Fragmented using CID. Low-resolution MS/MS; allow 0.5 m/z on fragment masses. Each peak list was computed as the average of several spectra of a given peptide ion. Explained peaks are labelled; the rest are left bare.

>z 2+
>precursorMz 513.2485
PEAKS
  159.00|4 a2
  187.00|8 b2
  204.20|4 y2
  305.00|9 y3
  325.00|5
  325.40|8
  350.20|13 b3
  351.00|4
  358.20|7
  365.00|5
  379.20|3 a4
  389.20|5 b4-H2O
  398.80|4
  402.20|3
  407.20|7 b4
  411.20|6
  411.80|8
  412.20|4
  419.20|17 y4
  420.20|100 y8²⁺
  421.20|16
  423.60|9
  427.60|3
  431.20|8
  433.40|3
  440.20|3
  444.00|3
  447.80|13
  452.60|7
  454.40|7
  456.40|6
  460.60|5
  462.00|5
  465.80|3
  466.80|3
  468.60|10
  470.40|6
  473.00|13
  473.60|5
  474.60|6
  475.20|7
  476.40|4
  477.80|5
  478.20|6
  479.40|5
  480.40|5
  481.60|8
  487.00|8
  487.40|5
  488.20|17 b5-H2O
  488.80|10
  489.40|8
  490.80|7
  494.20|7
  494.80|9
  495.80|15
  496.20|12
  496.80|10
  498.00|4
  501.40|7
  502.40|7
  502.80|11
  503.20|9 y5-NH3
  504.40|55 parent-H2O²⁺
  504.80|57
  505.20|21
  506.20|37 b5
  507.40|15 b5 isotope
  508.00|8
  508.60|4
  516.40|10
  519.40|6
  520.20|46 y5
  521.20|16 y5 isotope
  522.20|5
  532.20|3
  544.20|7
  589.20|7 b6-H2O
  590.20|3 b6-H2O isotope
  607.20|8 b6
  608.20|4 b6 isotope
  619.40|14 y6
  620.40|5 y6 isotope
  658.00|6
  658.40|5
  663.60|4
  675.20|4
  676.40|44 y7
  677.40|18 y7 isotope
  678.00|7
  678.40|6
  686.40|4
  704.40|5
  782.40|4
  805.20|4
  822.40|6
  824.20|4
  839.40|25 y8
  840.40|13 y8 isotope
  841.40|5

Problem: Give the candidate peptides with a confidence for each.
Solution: GEYGVTNTGK
Confidence: near certain

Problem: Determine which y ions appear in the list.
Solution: y2, y3, y4, y5, y6, y7 and y8.

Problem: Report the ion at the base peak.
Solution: Assignment for m/z 420.20: y8²⁺, i.e. the last 8 residues (YGVTNTGK), charge 2+.

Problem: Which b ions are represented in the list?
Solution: b2, b3, b4, b5 and b6.

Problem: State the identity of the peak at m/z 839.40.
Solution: m/z 839.40 is identified as y8, representing the last 8 residues (YGVTNTGK), charge 1+.